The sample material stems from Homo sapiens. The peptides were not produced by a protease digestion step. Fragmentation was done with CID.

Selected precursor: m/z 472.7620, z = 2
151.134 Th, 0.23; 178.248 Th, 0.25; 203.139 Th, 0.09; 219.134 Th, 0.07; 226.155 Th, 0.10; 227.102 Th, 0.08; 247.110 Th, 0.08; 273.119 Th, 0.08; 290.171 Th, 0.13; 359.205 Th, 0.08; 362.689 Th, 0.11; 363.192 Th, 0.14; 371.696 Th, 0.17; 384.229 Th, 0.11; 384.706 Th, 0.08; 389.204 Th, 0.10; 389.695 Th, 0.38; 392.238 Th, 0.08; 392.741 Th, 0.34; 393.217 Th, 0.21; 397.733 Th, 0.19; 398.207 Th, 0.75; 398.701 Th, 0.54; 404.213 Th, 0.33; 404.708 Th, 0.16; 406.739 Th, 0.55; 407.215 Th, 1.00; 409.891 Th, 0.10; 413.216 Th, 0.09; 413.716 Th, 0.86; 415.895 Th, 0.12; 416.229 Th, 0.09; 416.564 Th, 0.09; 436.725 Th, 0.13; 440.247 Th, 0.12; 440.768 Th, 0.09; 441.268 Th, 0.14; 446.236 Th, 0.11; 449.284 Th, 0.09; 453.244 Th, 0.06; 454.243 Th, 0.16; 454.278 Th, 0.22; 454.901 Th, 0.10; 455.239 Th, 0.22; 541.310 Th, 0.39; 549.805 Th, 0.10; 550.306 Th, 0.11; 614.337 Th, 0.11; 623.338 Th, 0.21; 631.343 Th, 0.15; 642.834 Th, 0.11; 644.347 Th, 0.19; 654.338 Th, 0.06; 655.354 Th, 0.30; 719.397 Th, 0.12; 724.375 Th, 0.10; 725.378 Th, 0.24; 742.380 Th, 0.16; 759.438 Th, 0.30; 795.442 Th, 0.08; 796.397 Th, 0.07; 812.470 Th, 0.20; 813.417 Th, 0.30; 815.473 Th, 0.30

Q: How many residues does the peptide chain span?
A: It contains 9 residues.

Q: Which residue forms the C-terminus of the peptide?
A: Leucine or isoleucine, i.e. L/I.

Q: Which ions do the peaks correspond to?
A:
mz,ion
407.215,b8^2
398.207,b8-H2O^2
406.739,y8-H2O^2
398.701,b8-NH3^2
541.310,b5
404.213,y4
813.417,b8
655.354,b6
759.438,y7
812.470,y8-H2O
371.696,b7^2
742.380,b7
631.343,y6
290.171,y3
362.689,b7-H2O^2
724.375,b7-H2O
203.139,y2
273.119,internal NSA
796.397,b8-NH3

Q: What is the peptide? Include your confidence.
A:
1. NAKQVNSAL (99%)

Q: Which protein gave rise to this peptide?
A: REST corepressor 3 (RCOR3, Q9P2K3), residues 258 to 266.

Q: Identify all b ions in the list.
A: b5, b6, b7 and b8.